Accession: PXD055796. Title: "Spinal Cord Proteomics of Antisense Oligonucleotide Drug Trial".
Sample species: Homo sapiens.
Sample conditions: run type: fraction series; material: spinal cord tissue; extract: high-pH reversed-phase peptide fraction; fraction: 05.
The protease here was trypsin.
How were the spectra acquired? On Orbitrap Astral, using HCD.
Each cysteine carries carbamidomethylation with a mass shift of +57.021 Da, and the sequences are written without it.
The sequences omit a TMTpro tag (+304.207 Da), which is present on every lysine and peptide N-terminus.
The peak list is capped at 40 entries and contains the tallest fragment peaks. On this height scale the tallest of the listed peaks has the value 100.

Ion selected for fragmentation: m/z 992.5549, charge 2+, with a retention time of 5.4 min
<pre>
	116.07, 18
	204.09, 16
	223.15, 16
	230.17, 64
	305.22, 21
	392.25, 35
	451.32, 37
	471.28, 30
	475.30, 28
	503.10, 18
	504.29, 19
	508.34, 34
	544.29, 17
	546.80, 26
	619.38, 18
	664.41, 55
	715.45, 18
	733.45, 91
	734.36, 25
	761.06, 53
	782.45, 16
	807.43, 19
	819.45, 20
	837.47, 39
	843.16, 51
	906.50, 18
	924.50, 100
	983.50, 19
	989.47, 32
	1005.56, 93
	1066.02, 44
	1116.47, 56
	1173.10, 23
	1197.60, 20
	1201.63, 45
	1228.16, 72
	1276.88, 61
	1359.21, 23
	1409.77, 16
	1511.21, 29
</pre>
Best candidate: SATVSSSVPMPAGGK, 0.90
Modifications: only the fixed ones | Formula: C73[13C]14H148N18[15N]4O27S | Mass error: -0.2 ppm | Explained intensity: 34% | Protein match: Spermatogenesis-associated protein 20 (SPATA20, Q8TB22) | Organism: Homo sapiens
Peak annotations:
mz,ion
451.32,y1
508.34,y2
733.45,y5
392.25,b1
837.47,b6
924.50,b7
619.38,y4-NH3
819.45,b6-H2O
906.50,b7-H2O
1005.56,b8-H2O